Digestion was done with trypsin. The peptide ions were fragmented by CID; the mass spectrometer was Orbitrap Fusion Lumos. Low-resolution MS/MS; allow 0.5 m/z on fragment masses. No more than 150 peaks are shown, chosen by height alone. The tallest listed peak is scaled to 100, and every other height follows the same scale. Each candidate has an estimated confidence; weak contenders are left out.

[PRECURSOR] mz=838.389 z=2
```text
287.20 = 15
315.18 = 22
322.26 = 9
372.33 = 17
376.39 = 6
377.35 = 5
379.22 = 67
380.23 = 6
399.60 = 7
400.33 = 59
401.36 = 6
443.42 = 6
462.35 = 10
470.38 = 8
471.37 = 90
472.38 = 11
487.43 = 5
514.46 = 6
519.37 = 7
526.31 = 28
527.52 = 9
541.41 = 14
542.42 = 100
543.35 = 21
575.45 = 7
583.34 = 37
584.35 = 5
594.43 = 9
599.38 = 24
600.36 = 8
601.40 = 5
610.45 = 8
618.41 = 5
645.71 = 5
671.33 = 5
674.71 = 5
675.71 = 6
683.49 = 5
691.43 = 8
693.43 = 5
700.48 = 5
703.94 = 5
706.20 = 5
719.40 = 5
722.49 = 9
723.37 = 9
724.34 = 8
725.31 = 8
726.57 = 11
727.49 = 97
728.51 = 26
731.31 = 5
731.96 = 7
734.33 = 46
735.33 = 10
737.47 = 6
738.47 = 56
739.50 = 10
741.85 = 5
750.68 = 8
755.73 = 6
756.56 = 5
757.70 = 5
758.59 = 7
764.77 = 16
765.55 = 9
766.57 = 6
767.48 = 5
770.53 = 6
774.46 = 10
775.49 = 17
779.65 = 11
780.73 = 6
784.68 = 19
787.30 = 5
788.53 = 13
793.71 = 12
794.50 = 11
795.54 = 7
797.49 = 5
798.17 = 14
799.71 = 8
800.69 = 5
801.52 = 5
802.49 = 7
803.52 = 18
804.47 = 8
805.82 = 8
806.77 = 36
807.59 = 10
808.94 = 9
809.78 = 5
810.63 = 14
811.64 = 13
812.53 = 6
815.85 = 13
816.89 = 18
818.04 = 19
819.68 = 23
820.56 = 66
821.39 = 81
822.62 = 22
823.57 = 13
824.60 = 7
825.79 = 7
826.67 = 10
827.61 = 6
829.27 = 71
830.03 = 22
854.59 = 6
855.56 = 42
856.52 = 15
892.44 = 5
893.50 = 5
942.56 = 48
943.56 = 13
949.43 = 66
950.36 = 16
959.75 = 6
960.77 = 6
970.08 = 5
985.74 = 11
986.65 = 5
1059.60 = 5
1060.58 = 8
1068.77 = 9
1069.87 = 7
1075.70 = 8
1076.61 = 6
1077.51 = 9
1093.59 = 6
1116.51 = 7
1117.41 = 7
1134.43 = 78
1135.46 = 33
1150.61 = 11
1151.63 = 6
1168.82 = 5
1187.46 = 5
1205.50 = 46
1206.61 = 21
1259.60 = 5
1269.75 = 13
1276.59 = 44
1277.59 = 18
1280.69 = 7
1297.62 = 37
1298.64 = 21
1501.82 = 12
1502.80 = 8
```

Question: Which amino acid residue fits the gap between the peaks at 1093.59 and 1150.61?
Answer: For a gap of 57.02, the match is glycine (G), with residue mass 57.02.

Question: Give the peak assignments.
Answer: y2 +M[Oxidation]R (322.26), y3 +G (379.22), y4 +F (526.31), y5 +G (583.34), y6 +C[Trioxidation] (734.33), y7 +S (821.39), y8 +A (892.44), y9 +G (949.43), y10 +Q (1077.51), y11 +G (1134.43), y12 +A (1205.50), y13 +A (1276.59), b1 +[TMT6plex]-G (287.20), b2 +I (400.33), b3 +A (471.37), b4 +A (542.42), b5 +G (599.38), b6 +Q (727.49), b8 +GA (855.56), b9 +S (942.56), b10 +C[Trioxidation] (1093.59), b11 +G (1150.61), b12 +F (1297.62), b14 +GM[Oxidation] (1501.82), y11-H2O (1116.51), y12-H2O (1187.46), y13-NH3 (1259.60), b12-NH3 (1280.69), a2 (372.33), a3 (443.42), a4 (514.46), precursor-H2O²⁺ (829.27), y3 iso1 (380.23), b2 iso1 (401.36), b3 iso1 (472.38), b4 iso1 (543.35), y5 iso1 (584.35), b5 iso1 (600.36), b6 iso1 (728.51), y6 iso1 (735.33), b8 iso1 (856.52), b9 iso1 (943.56), y9 iso1 (950.36), y11 iso1 (1135.46), b11 iso1 (1151.63), y12 iso1 (1206.61), y13 iso1 (1277.59), b12 iso1 (1298.64), b14 iso1 (1502.80)

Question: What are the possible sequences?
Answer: [TMT6plex]-GIAAGQGASC[Trioxidation]GFGM[Oxidation]R
Confidence: 0.90

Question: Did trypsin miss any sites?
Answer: There are none.

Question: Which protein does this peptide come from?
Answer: Large ribosomal subunit protein uL15 (rplO, P31160), residues 22 to 36.

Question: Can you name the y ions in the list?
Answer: y2, y3, y4, y5, y6, y7, y8, y9, y10, y11, y12 and y13.